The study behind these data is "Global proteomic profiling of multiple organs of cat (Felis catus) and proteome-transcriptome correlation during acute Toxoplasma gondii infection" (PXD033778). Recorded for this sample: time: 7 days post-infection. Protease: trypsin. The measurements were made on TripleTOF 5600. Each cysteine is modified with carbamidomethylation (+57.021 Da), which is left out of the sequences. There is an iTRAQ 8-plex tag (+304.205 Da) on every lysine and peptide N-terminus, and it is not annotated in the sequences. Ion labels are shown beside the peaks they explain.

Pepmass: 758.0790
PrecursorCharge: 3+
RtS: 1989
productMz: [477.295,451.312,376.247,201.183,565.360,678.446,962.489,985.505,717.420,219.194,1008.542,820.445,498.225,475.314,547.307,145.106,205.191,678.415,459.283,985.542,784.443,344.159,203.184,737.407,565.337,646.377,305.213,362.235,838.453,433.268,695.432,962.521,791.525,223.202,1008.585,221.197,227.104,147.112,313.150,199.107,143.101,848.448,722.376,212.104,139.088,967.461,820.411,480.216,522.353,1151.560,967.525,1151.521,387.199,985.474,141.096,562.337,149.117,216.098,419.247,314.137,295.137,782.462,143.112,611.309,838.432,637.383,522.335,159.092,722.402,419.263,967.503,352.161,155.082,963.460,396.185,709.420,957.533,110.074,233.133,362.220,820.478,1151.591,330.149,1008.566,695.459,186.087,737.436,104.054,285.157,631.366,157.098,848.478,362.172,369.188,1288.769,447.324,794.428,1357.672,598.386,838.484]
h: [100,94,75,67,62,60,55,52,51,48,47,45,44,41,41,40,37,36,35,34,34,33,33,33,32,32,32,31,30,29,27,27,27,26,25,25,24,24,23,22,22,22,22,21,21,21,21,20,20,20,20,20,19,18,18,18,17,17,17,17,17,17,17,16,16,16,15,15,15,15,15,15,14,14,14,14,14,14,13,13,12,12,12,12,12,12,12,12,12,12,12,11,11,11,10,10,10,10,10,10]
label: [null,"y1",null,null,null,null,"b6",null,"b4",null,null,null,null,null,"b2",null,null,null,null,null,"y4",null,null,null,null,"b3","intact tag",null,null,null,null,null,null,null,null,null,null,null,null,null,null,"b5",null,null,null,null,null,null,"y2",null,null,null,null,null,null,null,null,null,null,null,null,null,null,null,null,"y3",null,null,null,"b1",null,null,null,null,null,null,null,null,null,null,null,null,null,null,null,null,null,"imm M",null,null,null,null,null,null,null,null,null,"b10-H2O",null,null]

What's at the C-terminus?
K (lysine).

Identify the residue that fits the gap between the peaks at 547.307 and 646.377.
Measured gap 99.070 versus residue mass 99.068: a match to valine (V).

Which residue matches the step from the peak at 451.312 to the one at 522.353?
They sit 71.041 apart, and that matches alanine (A) (residue mass 71.037).

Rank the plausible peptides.
NQVAMNPTNTIFDAK
How sure: high, 90%
Next best: none in contention